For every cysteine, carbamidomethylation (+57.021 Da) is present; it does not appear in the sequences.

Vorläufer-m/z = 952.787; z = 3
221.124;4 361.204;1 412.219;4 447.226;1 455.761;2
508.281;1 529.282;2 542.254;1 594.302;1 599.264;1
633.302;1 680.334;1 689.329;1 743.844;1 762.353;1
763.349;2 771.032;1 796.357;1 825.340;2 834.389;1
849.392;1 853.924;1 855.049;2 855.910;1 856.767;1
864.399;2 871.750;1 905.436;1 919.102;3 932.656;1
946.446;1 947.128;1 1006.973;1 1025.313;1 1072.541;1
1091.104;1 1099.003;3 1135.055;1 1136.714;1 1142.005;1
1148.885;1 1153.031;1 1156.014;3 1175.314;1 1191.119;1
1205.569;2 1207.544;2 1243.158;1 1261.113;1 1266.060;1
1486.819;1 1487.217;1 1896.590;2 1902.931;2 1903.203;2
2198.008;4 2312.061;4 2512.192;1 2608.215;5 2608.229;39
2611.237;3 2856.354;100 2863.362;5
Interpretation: TFPTVNPSTGEVICQVAEGNKEDVDK plus a sodium ion in place of a proton (+21.982 Da), site not determined
ID confidence: low
Labelled peaks: 361.20 [y3]; 447.23 [b4]; 919.10 [y25+++]; 1006.97 [y18++]; 1099.00 [y20++]; 1156.01 [y21++]; 1205.57 [y22++]; 2608.22 [y24]

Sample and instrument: The specimen is from Mus musculus. Conditions of this sample: material: sperm from caudal epididymis; time: 8 weeks old; multiplexed genotypes: Tmem232 knockout and wild type. Enzymatic digestion was performed using trypsin. Instrument for these spectra: timsTOF Pro. These are deconvoluted peaks, so an ion of higher charge, the precursor included, can appear at its 1+ m/z.